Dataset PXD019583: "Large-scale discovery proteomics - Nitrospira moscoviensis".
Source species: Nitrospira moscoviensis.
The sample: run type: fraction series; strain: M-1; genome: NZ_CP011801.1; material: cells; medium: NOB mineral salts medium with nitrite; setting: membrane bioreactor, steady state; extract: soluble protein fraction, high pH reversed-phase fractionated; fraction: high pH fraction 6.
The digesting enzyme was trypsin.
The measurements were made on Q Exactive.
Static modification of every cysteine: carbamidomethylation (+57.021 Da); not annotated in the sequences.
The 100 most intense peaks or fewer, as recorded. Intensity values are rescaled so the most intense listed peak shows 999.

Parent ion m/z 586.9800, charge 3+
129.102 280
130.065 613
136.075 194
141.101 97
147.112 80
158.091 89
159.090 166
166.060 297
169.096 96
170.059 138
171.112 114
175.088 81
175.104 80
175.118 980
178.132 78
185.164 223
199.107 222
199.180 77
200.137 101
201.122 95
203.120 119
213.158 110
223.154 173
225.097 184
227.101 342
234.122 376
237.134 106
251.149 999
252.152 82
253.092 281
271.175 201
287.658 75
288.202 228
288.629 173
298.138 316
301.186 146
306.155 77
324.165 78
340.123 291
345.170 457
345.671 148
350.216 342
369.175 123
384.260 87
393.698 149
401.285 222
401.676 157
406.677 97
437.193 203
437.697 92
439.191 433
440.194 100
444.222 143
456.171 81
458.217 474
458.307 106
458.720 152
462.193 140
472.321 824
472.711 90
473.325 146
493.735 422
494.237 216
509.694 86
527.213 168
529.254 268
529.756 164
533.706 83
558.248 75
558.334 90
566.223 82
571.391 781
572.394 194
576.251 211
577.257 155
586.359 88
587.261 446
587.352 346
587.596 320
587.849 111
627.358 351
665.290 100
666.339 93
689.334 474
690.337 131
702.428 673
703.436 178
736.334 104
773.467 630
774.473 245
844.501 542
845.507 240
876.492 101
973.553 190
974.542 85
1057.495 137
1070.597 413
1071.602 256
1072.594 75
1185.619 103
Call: LHVSHDPEAAMVALIR, probability 99%
Mods: none; Molecular formula: C77H127N23O22S; Mass error: -3.7 ppm; Source protein: Csm6 6H domain-containing protein (NITMOv2_4618, A0A0K2GJ71); Residues: 278-293; Species: Nitrospira moscoviensis
Assignments: 158.091 [y1-17]; 171.112 [internal VA]; 175.118 [y1]; 199.107 [internal PE-28]; 223.154 [a2]; 225.097 [internal SH]; 227.101 [internal PE]; 237.134 [internal HV]; 251.149 [b2]; 252.152 [b2 M+1]; 253.092 [internal HD]; 271.175 [y2-17]; 287.658 [b5^2+]; 288.202 [y2]; 298.138 [internal PEA]; 306.155 [internal HVS-18]; 324.165 [internal HVS]; 340.123 [internal SHD]; 345.170 [b6^2+]; 345.671 [b6^2+ M+1]; 350.216 [b3]; 369.175 [internal PEAA]; 384.260 [y3-17]; 393.698 [b7^2+]; 401.285 [y3]; 439.191 [internal VSHD]; 440.194 [internal VSHD M+1]; 458.217 [b8^2+]; 458.720 [b8^2+ M+1]; 472.321 [y4]; 473.325 [y4 M+1]; 493.735 [b9^2+]; 494.237 [b9^2+ M+1]; 529.254 [b10^2+]; 529.756 [b10^2+ M+1]; 571.391 [y5]; 572.394 [y5 M+1]; 689.334 [b6]; 690.337 [b6 M+1]; 702.428 [y6]; 703.436 [y6 M+1]; 773.467 [y7]; 774.473 [y7 M+1]; 844.501 [y8]; 845.507 [y8 M+1]; 973.553 [y9]; 1057.495 [b10]; 1070.597 [y10]; 1071.602 [y10 M+1]; 1185.619 [y11]